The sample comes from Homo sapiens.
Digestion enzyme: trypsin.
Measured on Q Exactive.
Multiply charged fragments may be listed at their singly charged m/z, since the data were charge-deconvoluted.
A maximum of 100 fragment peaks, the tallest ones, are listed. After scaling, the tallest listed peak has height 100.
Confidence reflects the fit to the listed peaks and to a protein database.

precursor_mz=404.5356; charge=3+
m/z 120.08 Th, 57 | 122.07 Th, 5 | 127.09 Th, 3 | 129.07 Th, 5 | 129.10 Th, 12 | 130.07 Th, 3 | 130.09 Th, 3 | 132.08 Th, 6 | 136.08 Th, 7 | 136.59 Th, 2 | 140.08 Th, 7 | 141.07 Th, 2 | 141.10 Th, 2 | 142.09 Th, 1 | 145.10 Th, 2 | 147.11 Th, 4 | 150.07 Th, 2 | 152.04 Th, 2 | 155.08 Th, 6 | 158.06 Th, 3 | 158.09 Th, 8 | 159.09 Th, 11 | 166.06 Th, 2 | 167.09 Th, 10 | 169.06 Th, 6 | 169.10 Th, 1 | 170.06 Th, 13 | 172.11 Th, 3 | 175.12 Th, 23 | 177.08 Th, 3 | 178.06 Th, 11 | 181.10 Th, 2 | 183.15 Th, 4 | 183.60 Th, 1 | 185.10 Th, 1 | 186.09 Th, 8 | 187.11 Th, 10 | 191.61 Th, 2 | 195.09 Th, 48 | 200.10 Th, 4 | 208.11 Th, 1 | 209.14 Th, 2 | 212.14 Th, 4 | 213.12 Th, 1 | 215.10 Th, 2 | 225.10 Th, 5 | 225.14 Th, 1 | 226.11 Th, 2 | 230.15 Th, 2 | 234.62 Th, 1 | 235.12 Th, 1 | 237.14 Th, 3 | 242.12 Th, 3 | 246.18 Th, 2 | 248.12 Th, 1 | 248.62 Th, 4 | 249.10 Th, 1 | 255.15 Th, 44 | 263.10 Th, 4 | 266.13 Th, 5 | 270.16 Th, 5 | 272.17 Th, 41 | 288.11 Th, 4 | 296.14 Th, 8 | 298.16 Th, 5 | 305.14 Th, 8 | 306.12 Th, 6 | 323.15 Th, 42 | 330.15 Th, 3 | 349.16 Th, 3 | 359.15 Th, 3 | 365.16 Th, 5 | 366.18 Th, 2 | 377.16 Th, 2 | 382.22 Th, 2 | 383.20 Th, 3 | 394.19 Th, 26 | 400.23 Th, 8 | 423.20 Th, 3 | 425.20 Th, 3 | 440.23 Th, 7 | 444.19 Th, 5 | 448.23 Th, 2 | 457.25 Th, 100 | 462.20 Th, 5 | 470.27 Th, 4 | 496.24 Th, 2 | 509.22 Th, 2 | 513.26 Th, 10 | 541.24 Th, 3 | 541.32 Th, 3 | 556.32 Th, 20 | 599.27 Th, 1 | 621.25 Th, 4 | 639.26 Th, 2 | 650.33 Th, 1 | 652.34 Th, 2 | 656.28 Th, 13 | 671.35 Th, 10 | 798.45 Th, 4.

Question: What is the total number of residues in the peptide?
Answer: 11 amino acid residues.

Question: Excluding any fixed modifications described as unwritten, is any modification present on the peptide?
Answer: Negative.

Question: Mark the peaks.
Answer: 120.08 Imm-F | 136.59 y2++ | 158.09 y1-NH3 | 167.09 a2 | 172.11 internal QA-CO | 175.12 y1 | 177.08 b2-H2O | 186.09 internal GQ | 187.11 internal DV-CO | 195.09 b2 | 200.10 internal QA | 215.10 internal DV | 255.15 y2-NH3 | 263.10 internal FD | 266.13 internal HQ | 272.17 y2 | 305.14 b3-H2O | 306.12 b3-NH3 | 323.15 b3 | 377.16 b4-NH3 | 382.22 y3-H2O | 383.20 y3-NH3 | 394.19 b4 | 400.23 y3 | 440.23 y4-NH3 | 457.25 y4 | 462.20 internal QAFD | 556.32 y5 | 639.26 b6-NH3 | 656.28 b6 | 671.35 y6

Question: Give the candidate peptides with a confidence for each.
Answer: GHQAFDVGQPR, probability 99%